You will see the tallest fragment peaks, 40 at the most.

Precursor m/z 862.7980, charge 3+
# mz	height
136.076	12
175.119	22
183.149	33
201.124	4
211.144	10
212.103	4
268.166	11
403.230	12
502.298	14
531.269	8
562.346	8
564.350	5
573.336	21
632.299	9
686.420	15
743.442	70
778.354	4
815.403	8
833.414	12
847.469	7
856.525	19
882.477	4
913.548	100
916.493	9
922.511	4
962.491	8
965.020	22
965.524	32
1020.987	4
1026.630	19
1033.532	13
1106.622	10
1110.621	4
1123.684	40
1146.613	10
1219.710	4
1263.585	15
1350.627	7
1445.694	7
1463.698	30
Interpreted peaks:
175.12 y(1)+
183.15 internal PL-CO
201.12 b(2)+
211.14 internal PL
268.17 internal PLG
403.23 y(3)+
502.30 y(4)+
562.35 y(11)++
573.34 y(5)+
686.42 y(6)+
743.44 y(7)+
847.47 b(8)+
856.53 y(8)+
913.55 y(9)+
962.49 b(9)+
1026.63 y(10)+
1033.53 b(10)+
1123.68 y(11)+
1146.61 b(11)+
1445.69 b(14)-H2O+
1463.70 b(14)+
Candidate peptides:
- ISPAIDHLDAIDSDPLGLGLAVVER [high, 99%]
Backbone bonds with an ion: 15 of 24
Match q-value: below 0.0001
Species: Cajanus cajan
Neutral mass: 2585.372 Da
Order not fixed by the main ion series: I1-S2, P3-L8, D12-D14, V23-E24

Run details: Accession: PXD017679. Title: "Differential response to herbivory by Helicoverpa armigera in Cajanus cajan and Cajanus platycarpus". The sample is from Cajanus cajan. Leaf protein extraction, FASP digestion with trypsin, C18 stage-tip cleanup, LC-MS/MS on Q Exactive HF. Conditions of this sample: material: leaf. Protein cleavage by trypsin. For these measurements the instrument was Q Exactive HF.